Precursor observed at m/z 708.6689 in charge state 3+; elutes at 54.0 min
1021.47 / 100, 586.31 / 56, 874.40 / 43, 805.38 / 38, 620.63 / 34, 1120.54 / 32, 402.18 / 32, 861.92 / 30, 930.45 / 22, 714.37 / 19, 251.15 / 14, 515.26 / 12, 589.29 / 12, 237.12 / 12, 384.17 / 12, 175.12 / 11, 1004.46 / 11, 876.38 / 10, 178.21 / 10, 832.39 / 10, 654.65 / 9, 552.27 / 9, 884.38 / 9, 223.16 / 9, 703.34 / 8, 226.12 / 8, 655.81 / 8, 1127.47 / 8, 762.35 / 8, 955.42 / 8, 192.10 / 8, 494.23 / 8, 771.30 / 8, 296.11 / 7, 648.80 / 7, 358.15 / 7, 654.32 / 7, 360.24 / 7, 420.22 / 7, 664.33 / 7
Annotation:
ion	m/z
y1	175.12
internal HL-CO	223.16
internal QP	226.12
a2	237.12
internal HL	251.15
b3-H2O	384.17
b3	402.18
b8-NH3++	494.23
b4	515.26
b9++	552.27
y4	586.31
y14+++	620.63
y15+++	654.32
y15+++ 13C	654.65
y5	714.37
y12++	805.38
y13++	861.92
y6	874.40
y14++	930.45
b8	1004.46
y7	1021.47
y8	1120.54
ID: YTHLSC[+57.0215]NKVFC[+57.0215]QPWQR (almost certain, 99%)
Modifications: carbamidomethylation on C6 and carbamidomethylation on C11; Bond coverage: 10 of 15; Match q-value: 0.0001

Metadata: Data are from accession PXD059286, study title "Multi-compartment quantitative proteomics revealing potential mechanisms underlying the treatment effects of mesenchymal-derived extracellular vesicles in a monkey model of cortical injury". The sample derives from Macaca mulatta. Recorded for this sample: material: depleted plasma; health: cortical injury of primary motor cortex; time: 14 days after injury (before second infusion). The digestion used trypsin. Note that the data were acquired on Orbitrap Fusion Lumos with HCD fragmentation.